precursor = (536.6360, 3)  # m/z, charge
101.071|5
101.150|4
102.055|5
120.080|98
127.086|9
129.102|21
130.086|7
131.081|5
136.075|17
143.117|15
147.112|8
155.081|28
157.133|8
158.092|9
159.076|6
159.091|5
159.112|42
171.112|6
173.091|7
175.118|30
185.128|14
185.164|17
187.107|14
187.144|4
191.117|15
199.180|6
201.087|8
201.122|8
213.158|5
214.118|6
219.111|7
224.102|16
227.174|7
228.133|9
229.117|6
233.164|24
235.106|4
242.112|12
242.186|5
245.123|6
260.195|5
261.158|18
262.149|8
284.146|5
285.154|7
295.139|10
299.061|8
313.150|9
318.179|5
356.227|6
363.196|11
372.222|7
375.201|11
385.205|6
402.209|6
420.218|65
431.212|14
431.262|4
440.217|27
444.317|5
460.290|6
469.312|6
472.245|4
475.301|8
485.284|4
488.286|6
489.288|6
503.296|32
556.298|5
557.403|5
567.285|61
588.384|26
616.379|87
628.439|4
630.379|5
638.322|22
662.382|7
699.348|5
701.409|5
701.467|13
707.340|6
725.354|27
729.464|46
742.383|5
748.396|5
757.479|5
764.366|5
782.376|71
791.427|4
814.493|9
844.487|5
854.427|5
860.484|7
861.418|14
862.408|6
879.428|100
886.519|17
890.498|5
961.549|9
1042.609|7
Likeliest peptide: KGGLFILPGSAFGTSR (99%)
Mods: none | Elemental formula: C74H118N20O20 | Calculated mass: 1606.8831 Da | Matched intensity: 71% | Backbone bonds with an ion: 12 of 15
Peaks accounted for: immonium F = 120.080, internal PG-CO = 127.086, internal SA-CO = 131.081, internal GL-CO = 143.117, internal PG = 155.081, y1-NH3 = 158.092, internal SA = 159.076, internal GL = 171.112, y1 = 175.118, internal AF-CO = 191.117, internal IL-CO = 199.180, internal AF = 219.111, internal PGS-H2O = 224.102, internal IL = 227.174, internal GGL = 228.133, internal LF-CO = 233.164, internal PGS = 242.112, y2-NH3 = 245.123, internal LF = 261.158, y2 = 262.149, y5 2+ = 284.146, internal PGSA = 313.150, internal GLF = 318.179, b4 = 356.227, y3 = 363.196, internal GGLF = 375.201, y4-H2O = 402.209, y4 = 420.218, y9-H2O 2+ = 431.212, internal GLFI = 431.262, y9 2+ = 440.217, a5 = 475.301, b5-H2O = 485.284, b5 = 503.296, y5 = 567.285, a6 = 588.384, b6 = 616.379, y6 = 638.322, a7 = 701.467, y7-H2O = 707.340, y7 = 725.354, b7 = 729.464, y8-H2O = 764.366, y8 = 782.376, y9-H2O = 861.418, y9-NH3 = 862.408, y9 = 879.428

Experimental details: Experimental condition: organism: Homo sapiens; material: ancient dental calculus; protein fraction: insoluble (GuHCl). Cleaved with trypsin.